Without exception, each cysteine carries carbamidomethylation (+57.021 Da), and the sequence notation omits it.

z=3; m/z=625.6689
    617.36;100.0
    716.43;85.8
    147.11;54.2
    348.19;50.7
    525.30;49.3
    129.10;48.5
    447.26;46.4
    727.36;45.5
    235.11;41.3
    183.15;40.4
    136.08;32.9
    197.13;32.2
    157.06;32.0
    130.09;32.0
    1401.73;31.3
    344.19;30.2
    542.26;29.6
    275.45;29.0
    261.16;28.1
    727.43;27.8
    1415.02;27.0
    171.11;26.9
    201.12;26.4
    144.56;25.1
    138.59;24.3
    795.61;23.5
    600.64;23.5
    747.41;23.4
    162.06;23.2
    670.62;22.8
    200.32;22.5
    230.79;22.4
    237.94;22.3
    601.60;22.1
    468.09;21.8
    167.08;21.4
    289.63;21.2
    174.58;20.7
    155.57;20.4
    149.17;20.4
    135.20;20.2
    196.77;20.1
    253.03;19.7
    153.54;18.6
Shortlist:
- SDPISQVMTTVVGLVSNK (strong, 90%)
Mass error: +1.6 ppm; Taxon: Dicentrarchus labrax; Precursor neutral mass: 1873.985 Da; Order not shown by the fragments: S1-V7, M8-V11, G13-L14
Annotated peaks:
    617.36;100.0 (y(6))
    716.43;85.8 (y(7))
    147.11;54.2 (y(1))
    348.19;50.7 (y(3))
    525.30;49.3 (internal PISQV)
    129.10;48.5 (y(1)-H2O)
    447.26;46.4 (y(4))
    727.36;45.5 (b(7))
    235.11;41.3 (n/a)
    183.15;40.4 (n/a)
    136.08;32.9 (n/a)
    197.13;32.2 (n/a)
    157.06;32.0 (n/a)
    130.09;32.0 (y(1)-NH3)
    1401.73;31.3 (n/a)
    344.19;30.2 (n/a)
    542.26;29.6 (n/a)
    275.45;29.0 (n/a)
    261.16;28.1 (y(2))
    727.43;27.8 (n/a)
    1415.02;27.0 (n/a)
    171.11;26.9 (n/a)
    201.12;26.4 (n/a)
    144.56;25.1 (n/a)
    138.59;24.3 (n/a)
    795.61;23.5 (n/a)
    600.64;23.5 (n/a)
    747.41;23.4 (n/a)
    162.06;23.2 (n/a)
    670.62;22.8 (n/a)
    200.32;22.5 (n/a)
    230.79;22.4 (n/a)
    237.94;22.3 (n/a)
    601.60;22.1 (n/a)
    468.09;21.8 (n/a)
    167.08;21.4 (n/a)
    289.63;21.2 (n/a)
    174.58;20.7 (n/a)
    155.57;20.4 (n/a)
    149.17;20.4 (n/a)
    135.20;20.2 (n/a)
    196.77;20.1 (n/a)
    253.03;19.7 (n/a)
    153.54;18.6 (n/a)

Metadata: Sample origin: Dicentrarchus labrax. The sample: material: liver; time: 85 days of feeding. The enzyme used for digestion was trypsin. Which instrument? Q Exactive.